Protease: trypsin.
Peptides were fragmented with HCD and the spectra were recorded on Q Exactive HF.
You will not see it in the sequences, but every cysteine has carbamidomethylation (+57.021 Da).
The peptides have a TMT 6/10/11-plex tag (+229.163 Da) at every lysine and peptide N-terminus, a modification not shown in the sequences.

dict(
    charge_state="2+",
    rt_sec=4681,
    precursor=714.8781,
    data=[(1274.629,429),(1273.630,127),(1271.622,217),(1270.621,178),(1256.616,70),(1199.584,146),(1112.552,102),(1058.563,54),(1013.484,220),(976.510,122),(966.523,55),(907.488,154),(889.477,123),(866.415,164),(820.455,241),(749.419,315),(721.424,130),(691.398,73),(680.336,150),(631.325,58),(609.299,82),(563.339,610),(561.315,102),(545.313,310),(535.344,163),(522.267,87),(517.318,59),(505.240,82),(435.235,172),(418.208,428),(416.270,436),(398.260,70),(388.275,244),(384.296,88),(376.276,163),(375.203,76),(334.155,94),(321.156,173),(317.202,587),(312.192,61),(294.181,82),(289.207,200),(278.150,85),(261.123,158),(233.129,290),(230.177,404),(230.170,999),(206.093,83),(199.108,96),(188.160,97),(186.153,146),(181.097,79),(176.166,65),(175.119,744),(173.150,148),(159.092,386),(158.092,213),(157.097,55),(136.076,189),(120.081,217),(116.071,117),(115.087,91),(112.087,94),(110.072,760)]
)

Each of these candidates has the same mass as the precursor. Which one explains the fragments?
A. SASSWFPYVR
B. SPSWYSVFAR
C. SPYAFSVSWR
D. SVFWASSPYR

Best fit: D
Compare the matched b and y ions: 3 for A, 3 for B, 3 for C and 14 for D.

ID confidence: 0.99
Fragment matches: [(175.119, "y1"), (435.235, "y3"), (522.267, "y4"), (609.299, "y5"), (680.336, "y6"), (866.415, "y7"), (1013.484, "y8"), (1112.552, "y9"), (317.202, "b1"), (416.270, "b2"), (563.339, "b3"), (749.419, "b4"), (820.455, "b5"), (907.488, "b6"), (158.092, "y1-17"), (321.156, "y2-17"), (418.208, "y3-17"), (505.240, "y4-17"), (398.260, "b2-18"), (889.477, "b6-18"), (976.510, "b7-18"), (289.207, "a1"), (388.275, "a2"), (535.344, "a3"), (721.424, "a4"), (233.129, "PY-28 internal"), (261.123, "PY internal"), (334.155, "FW internal"), (112.087, "imm. R-17"), (120.081, "imm. F"), (136.076, "imm. Y"), (159.092, "imm. W"), (230.170, "whole tag")]